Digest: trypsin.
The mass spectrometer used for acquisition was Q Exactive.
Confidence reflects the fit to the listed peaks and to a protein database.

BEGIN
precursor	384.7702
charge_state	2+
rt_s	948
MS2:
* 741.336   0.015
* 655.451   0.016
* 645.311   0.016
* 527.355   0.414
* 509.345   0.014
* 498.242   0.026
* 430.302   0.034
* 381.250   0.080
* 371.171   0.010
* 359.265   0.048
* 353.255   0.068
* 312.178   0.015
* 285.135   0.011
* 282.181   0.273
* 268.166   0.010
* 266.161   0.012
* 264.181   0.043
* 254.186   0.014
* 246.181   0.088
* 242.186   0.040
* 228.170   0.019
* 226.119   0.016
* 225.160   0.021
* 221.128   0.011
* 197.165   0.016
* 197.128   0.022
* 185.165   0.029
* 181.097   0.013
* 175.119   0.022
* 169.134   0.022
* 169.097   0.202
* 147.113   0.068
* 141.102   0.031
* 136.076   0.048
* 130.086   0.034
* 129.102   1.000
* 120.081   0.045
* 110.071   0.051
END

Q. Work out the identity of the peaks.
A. 147.113 -> y1 | 246.181 -> y2 | 359.265 -> y3 | 430.302 -> y4 | 527.355 -> y5 | 264.181 -> y5²⁺ | 655.451 -> y6 | 242.186 -> b2 | 129.102 -> y1-H2O | 130.086 -> y1-NH3 | 228.170 -> y2-H2O | 225.160 -> b2-NH3 | 197.128 -> b4-NH3²⁺ | 282.181 -> int. PAI | 381.250 -> int. PAIV

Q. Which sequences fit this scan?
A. LKPAIVK [99%]

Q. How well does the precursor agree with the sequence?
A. Error -1.4 ppm vs. calculated m/z 384.7707.

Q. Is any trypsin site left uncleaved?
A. There are none.

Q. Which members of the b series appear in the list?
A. b2.